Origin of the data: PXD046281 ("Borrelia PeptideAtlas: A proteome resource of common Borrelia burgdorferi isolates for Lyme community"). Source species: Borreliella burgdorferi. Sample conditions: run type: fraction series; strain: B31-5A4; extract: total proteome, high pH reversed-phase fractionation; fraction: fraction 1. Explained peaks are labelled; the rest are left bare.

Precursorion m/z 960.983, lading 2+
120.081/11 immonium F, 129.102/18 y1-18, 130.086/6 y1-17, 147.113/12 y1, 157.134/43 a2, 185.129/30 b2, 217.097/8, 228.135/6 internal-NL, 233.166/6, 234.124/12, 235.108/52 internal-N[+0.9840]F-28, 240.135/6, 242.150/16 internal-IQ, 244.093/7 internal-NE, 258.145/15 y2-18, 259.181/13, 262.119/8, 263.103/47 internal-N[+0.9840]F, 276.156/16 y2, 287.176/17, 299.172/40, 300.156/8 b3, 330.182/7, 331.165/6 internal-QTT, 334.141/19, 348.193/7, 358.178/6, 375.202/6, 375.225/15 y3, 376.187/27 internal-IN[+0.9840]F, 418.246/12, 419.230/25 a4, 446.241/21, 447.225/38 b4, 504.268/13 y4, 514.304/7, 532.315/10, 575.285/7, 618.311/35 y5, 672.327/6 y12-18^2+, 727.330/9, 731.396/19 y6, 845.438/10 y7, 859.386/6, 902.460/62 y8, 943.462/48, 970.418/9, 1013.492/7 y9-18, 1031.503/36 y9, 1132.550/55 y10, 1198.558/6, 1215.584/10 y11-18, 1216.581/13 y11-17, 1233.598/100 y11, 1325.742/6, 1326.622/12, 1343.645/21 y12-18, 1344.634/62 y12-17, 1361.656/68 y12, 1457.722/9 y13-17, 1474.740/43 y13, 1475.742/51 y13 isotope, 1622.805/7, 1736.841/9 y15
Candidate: AIN[+0.9840]FIQTTEGNLNEVEK 85%; AINFIQTTEGNLNEVEK with an M+1 precursor 10%
Modified residues: deamidation on N3; Calculated mass: 1919.9476 Da; Bonds covered: 15 of 16